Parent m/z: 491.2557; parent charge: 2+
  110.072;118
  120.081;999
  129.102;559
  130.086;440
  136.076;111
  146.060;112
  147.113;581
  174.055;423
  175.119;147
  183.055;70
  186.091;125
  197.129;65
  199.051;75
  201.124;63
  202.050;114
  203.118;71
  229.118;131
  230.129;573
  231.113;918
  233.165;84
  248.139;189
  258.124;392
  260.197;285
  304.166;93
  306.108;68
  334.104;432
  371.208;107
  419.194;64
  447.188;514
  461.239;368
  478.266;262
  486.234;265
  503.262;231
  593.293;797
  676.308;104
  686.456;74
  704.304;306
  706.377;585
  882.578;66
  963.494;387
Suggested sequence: QFLDW(+31.99)LK
Assignment confidence: highly likely
Monoisotopic mass: 980.4967 Da | Precursor error: +0.1 ppm | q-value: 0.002 | Source protein: Nuclear pore complex protein Nup98-Nup96 (LOC118280944, A0A9R0F2A6) | Location: 1353-1359 | Order not shown by the fragments: Q1-F2
Peaks accounted for: 120.081 [imm(F)], 593.293 [y4], 706.377 [y5], 147.113 [y1], 129.102 [y1-18], 447.188 [int(LDW(+31.99))], 130.086 [y1-17], 334.104 [int(DW(+31.99))], 258.124 [b2-18], 461.239 [y3-17], 704.304 [b5-18], 260.197 [y2], 486.234 [b4-18], 478.266 [y3], 248.139 [a2], 229.118 [int(LD)], 371.208 [b3-18], 306.108 [int(DW(+31.99)-28)], 201.124 [int(LD-28)]

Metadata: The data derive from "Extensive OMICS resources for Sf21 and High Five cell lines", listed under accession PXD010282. Species listed for the study: Spodoptera frugiperda and Trichoplusia ni. Conditions of this sample: strain: Sf21; material: cells; extract: tryptic peptides, high pH reversed-phase prefractionated; method: MaxQuant Andromeda peak list, HCD FTMS. Digested with trypsin. The peak lists were processed by MaxQuant, which moves fragments of known charge to their 1+ m/z.